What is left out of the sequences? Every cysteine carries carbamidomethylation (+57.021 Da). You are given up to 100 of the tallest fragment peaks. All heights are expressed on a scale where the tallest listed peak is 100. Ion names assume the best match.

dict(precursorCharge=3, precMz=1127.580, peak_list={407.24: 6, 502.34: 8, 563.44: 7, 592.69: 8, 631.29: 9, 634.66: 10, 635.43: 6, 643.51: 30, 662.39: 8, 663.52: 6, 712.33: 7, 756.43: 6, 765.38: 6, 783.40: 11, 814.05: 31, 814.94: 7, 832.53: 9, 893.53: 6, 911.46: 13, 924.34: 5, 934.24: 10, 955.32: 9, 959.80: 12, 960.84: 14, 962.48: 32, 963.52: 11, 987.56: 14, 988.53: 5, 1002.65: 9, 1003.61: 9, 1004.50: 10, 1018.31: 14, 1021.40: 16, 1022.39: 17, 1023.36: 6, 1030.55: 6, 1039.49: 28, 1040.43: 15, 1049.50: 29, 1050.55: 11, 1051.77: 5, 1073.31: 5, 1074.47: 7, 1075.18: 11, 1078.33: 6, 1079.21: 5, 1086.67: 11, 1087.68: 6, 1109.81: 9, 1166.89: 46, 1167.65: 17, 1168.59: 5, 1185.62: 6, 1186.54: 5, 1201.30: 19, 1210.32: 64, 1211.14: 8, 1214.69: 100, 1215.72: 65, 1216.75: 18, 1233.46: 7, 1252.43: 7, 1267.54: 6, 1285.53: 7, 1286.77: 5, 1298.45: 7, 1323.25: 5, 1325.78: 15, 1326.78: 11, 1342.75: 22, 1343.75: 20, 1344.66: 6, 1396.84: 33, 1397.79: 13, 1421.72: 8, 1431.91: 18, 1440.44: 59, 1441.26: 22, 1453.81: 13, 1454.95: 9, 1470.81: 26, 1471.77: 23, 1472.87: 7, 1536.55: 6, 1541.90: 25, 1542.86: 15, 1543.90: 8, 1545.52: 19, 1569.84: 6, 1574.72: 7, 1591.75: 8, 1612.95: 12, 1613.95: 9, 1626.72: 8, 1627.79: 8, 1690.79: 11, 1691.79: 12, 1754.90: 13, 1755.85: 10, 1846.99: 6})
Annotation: 502.34 [y5] | 962.48 [y9] | 1049.50 [y10 +S] | 1233.46 [y12 +IA] | 1754.90 [y17] | 1285.53 [b12] | 643.51 [b12^2+] | 756.43 [b14^2+ +PE] | 1626.72 [b15 +D] | 814.05 [b15^2+] | 1018.31 [b19^2+] | 1074.47 [b20^2+ +L] | 1166.89 [b22^2+ +IA] | 1210.32 [b23^2+ +S] | 1323.25 [b25^2+ +PE] | 1396.84 [b26^2+ +F] | 1440.44 [b27^2+ +S] | 1545.52 [b29^2+ +PL] | 1201.30 [b23-H2O^2+] | 960.84 [b18^2+ or b27^3+] | 963.52 [y9 M+1] | 1050.55 [y10 M+1] | 1627.79 [b15 M+1] | 1755.85 [y17 M+1]
Ranked matches:
1) HGKPYVGFANLTPEDPPVDLIASPEFSPLSSV	90%
Elemental formula: C156H234N36O48
Bonds covered: 11 of 31
Protein: SMP-30/Gluconolactonase/LRE-like region domain-containing protein (KP509_08G052000, A0A8T2UAG0)
Position in protein: 311-342
Protein's organism: Ceratopteris richardii
Precursor neutral mass: 3379.718 Da
Residues whose order the peaks leave open: H1-T12, P13-E14, P16-D19, I21-A22, P24-E25, P28-L29, S30-V32

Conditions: The analysed material came from Ceratopteris richardii. Experimental condition: run type: fraction series; material: frond extract; extract: native extract, size exclusion chromatography. The proteins were cleaved with trypsin. Spectrometer: Orbitrap Fusion. The fragment scans are low resolution (about ±0.5 m/z).